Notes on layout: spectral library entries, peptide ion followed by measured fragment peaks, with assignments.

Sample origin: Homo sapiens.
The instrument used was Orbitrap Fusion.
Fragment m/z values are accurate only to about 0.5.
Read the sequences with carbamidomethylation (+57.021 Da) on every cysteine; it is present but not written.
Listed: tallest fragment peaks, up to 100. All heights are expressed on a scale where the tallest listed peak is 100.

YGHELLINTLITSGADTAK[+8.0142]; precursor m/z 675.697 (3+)
758.4	100 "y8"
713.3	65 "b6"
871.5	64 "y9"
657.4	53 "y7"
826.5	41 "b7"
759.4	40 "y8 isotope"
872.4	37 "y9 isotope"
600.4	33 "y12^2+ or b5"
714.4	32 "b6 isotope"
570.3	32 "y6"
512.5	32 "b9-18^2+"
827.4	29
327.2	27 "y3"
187.1	27
555.2	27
1041.6	25 "b9"
521.5	24 "b9^2+"
1023.5	22 "b9-18"
198.1	20
159.0	19
215.1	18
1024.5	18
940.5	18 "b8"
442.3	17 "y4"
928.5	17
199.1	16
283.2	15
1019.5	15
1042.6	15 "b9 isotope"
658.3	15 "y7 isotope"
216.1	15
571.2	15 "y6 isotope"
487.2	14 "b4"
524.3	14
284.2	13
828.4	13
751.4	13
1136.6	12 "b10-18"
601.4	12
556.1	12
298.2	11
513.3	11 "y5"
171.1	11
217.1	11
358.2	11 "b3"
941.5	11 "b8 isotope"
414.1	11
311.2	11
685.5	10
1137.6	10 "b10-18 isotope"
185.1	10
226.1	10 "y2"
873.4	10
227.1	10
329.2	10
228.1	10
498.5	10
397.3	10
331.1	10
262.1	10
668.4	9
752.4	9
760.5	9
853.5	9
200.1	9
569.2	9
1132.6	9
470.5	9
399.5	9
757.3	9
949.4	9
550.2	9
456.1	9
740.3	9
432.2	8
515.3	8
443.2	8
1154.7	8 "b10"
343.4	8
572.3	8
997.5	8
798.4	8
464.9	8
984.6	8 "y10"
1043.4	8
499.4	8
715.4	8
391.3	8
270.1	7
169.1	7
398.3	7
197.1	7
188.1	7
1065.6	7
357.2	7 "b6^2+"
1025.5	7
696.3	7 "b6-17"
606.4	7
620.4	7
268.2	7
Match confidence: 99%

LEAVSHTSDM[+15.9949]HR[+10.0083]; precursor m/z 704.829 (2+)
932.4	100
243.1	99 "b2"
673.1	97
314.2	95 "b3"
695.9	94 "precursor-18^2+"
708.3	56
933.4	49
215.1	47 "a2"
602.0	47
682.7	46
405.1	46
185.1	44 "y1"
914.2	43
909.3	43 "y7"
1102.4	43
674.0	43
772.2	42 "y6"
637.4	38 "b6"
996.3	37 "y8"
680.0	36
455.3	35 "y7^2+"
498.6	34 "y8^2+"
557.0	31
621.8	31
137.1	30
607.3	29
609.4	27
539.6	27
604.0	27
671.1	26 "y5"
619.0	26
845.4	26
548.2	25 "y9^2+"
940.4	25 "b9"
414.3	25
623.3	25
187.2	24
466.9	24
362.8	24
664.2	23
659.1	22
490.0	21
583.9	21 "y10^2+"
654.7	21
535.6	21
773.3	21 "y6 isotope"
826.5	21
507.0	20
201.0	20
225.1	20 "b2-18"
665.4	20
816.4	20
725.8	20
910.3	19 "y7 isotope"
753.9	19
244.0	19
608.3	19
315.0	18
711.4	17
834.8	17
542.8	17
129.1	16
809.9	16
777.3	16
413.2	16 "b4"
1031.4	16
683.6	16
584.7	16
552.2	16
661.3	16
686.9	16
258.1	16
677.9	15
551.5	15
967.0	15
858.3	15
458.4	14
469.1	14 "y3"
136.0	14
591.3	14
730.9	14
170.9	14
997.2	14 "y8 isotope"
457.6	14
492.8	14
173.0	14
155.1	14
672.0	13 "y5 isotope"
978.3	13 "y8-18"
574.6	13
646.9	13
616.4	13
778.5	13
322.2	13 "y2"
807.0	13
297.0	13
915.4	13
481.0	13
1166.7	12
546.2	12
Match confidence: 99%

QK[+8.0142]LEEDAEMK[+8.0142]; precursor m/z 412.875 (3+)
137.1	100 "y1-18"
286.1	58 "y2"
155.1	47 "y1"
136.1	41
129.1	36
248.1	31 "b2-17"
397.2	30 "y3-18"
361.2	28 "b3-17"
343.2	25
185.1	24
338.1	23
201.1	19
486.2	19 "y4"
359.1	18
646.3	18
230.1	18
130.1	17
167.1	15
483.2	15
204.1	14
427.2	13
247.2	13
159.0	13
157.1	13
322.2	13
415.2	13 "y3"
223.1	12
187.0	12
316.1	12
367.2	12
241.1	12
451.2	12
423.2	12
264.1	12
601.2	12 "y5"
243.1	11
120.1	11
268.1	11 "y2-18"
468.2	11
282.1	10
147.0	10
656.4	10
283.9	10
304.1	10
527.3	10
278.2	9
425.2	9
362.2	9 "b3-17 isotope"
251.1	9
398.2	9 "y3-18 isotope"
392.3	9
332.1	9
490.2	8 "b4-17"
310.2	8
203.3	8
199.2	8
396.1	8
330.2	7
202.1	7
339.1	7
344.2	7
489.2	7
379.1	7
296.0	7
333.3	7
249.1	7
242.1	7
173.1	7
314.2	7
360.3	6
215.1	6
356.0	6
231.1	6
285.1	6
195.1	6
287.3	6
472.3	6
175.1	6
469.3	6
212.2	6
424.2	6
445.1	6
378.1	6 "b3"
226.1	6
453.2	6
299.3	5
712.3	5
371.2	5
372.2	5
340.1	5
298.1	5
281.5	5
178.1	5
252.1	5
186.1	5
233.1	5
368.3	5
428.2	5
313.3	5
487.2	5 "y4 isotope"
Match confidence: 99%

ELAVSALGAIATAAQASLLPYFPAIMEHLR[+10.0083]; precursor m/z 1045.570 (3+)
1383.7	100 "y11"
1384.6	73 "y11 isotope"
1385.6	27
976.6	25 "y8"
1496.7	18 "y12"
314.3	17 "b3"
1497.7	16 "y12 isotope"
243.2	13 "b2"
215.2	12 "a2"
977.5	11 "y8 isotope"
454.3	9 "b10-18^2+"
1696.8	8 "y14"
1123.6	7 "y9"
1697.8	7 "y14 isotope"
383.2	7
296.2	7 "b3-18"
571.4	6 "b6"
695.4	6 "y5"
261.2	6
1382.7	6
1124.6	6 "y9 isotope"
692.6	6
684.4	6
1386.6	6
1768.8	5
1498.7	5
395.2	5 "b4-18"
696.4	5
1767.8	5
367.3	5
472.3	5
585.4	5
385.3	5
553.3	5
315.2	5
556.4	5
978.5	5
809.5	5
1609.8	5
567.4	5
1610.8	4
413.2	4 "b4"
382.2	4
268.2	4
1226.4	4
1286.7	4 "y10"
812.5	4 "b9"
435.3	4 "y3"
1698.8	4
443.3	4
738.4	4
756.4	4
496.3	4
401.3	4
482.4	4 "b5-18"
535.4	4
185.2	4 "y1"
514.3	4
625.4	4
827.5	4
400.3	4
485.3	4
244.2	3
755.4	3
313.2	3
408.3	3
937.5	3
426.3	3
584.4	3
513.4	3
455.3	3
269.2	3
624.4	3
464.3	3
396.2	3
497.4	3
233.2	3
808.5	3 "y6"
539.3	3
666.4	3 "b7-18"
414.3	3
685.5	3
667.4	3
467.3	3
955.5	3
384.3	3
554.4	3
1362.0	3
714.5	3
975.8	3
697.5	3
1287.7	3 "y10 isotope"
1365.7	3
499.3	3
739.4	3
442.3	3
555.3	3
311.3	3
538.3	3
810.5	3
Match confidence: 98%

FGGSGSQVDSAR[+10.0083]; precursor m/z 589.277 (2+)
120.1	100
1030.5	49 "y11"
829.4	41 "y8"
557.3	39 "y5"
343.2	38 "y3"
205.0	32 "b2"
458.2	30 "y4"
973.4	28 "y10"
772.4	24 "y7"
685.3	23 "y6"
1031.5	21 "y11 isotope"
916.4	17 "y9"
830.4	17 "y8 isotope"
185.1	16 "y1"
262.0	15 "b3"
177.1	14 "a2"
974.4	14 "y10 isotope"
686.3	10 "y6 isotope"
917.4	10 "y9 isotope"
773.3	9 "y7 isotope"
560.0	8
145.0	8
459.2	7 "y4 isotope"
121.1	7
558.3	7 "y5 isotope"
129.1	7
1012.4	7 "y11-18"
331.1	6 "b4-18"
668.3	6 "y6-17"
256.1	6 "y2"
184.1	6
217.1	6
811.3	6
498.0	6
828.5	5
489.3	5
304.2	5
669.3	5
615.6	5
812.4	4
343.8	4
354.7	4
441.1	4
440.2	4 "y4-18"
567.1	4
406.3	4
241.0	4
621.0	4
206.0	4
360.2	4
244.1	4 "b3-18"
754.4	4 "y7-18"
606.6	4
342.2	4
556.2	4
506.9	4
378.1	4 "a5"
471.4	4
397.4	4
746.5	4
286.1	4
457.5	4
548.9	4
202.0	4
382.2	4
110.0	4
603.3	4 "b7-18"
460.3	3
955.5	3 "y10-18"
667.3	3
369.3	3
439.2	3
452.0	3
684.4	3
735.9	3
1013.4	3
599.1	3
781.0	3
478.4	3
303.2	3
259.1	3
349.0	3 "b4"
273.2	3
1029.3	3
334.3	3
356.0	3
655.8	3
117.1	3
571.6	3
251.1	3
328.1	3
802.4	3
831.3	3
167.0	3
115.0	3
432.2	3
157.1	3
213.1	3
750.6	3
771.6	3
Match confidence: 99%

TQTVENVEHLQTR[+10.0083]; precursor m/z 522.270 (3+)
173.1	100
793.4	89 "y6"
664.4	84 "y5"
527.3	57 "y4"
230.1	56 "b2"
568.4	51 "y9^2+"
1135.5	47 "y9"
201.1	44
414.2	42 "y3"
1006.5	37 "y8"
195.0	35
503.8	32 "y8^2+"
332.9	31 "y5^2+"
892.5	31 "y7"
794.4	29 "y6 isotope"
1136.5	28 "y9 isotope"
559.9	28
600.3	27
137.1	27
559.2	26 "b5"
185.1	25 "y1"
665.3	25 "y5 isotope"
449.2	24
668.5	23 "y11^2+"
343.2	23
617.9	21 "y10^2+"
244.0	21
202.1	21
601.3	20
155.1	20
226.1	19
212.1	18 "b2-18"
397.2	18 "y6^2+ or y3-17"
528.2	18 "y4 isotope"
850.4	17
229.2	17
186.1	17
286.1	16 "y2"
183.1	16
252.2	15
513.3	15
775.4	15
729.4	15
313.2	15
136.1	14
187.1	14
483.0	14
1117.5	14
509.2	14
400.2	13
167.1	13 "y1-18"
266.1	13
446.5	13
331.1	13 "b3"
504.9	13
496.3	13
893.4	13 "y7 isotope"
1007.5	13 "y8 isotope"
618.8	13
213.1	13
231.1	13
728.5	12
174.0	12
655.3	11 "b6-18"
640.4	11 "b11^2+"
477.3	11
388.3	11
573.5	11
251.1	11
184.2	11
543.2	11
1118.6	10
157.0	10
830.4	10
510.1	10
396.2	10 "y3-18"
413.2	10 "b4-17"
442.3	10
490.4	10
242.1	10
656.4	10
486.9	10
270.1	10
609.2	10
169.0	9
480.4	9
708.4	9
296.1	9
330.2	9
851.4	9
268.1	9 "y2-18"
540.8	9
842.5	9
495.5	9
646.2	9
591.5	9
425.4	9
371.0	9
203.1	9
383.1	9
Match confidence: 99%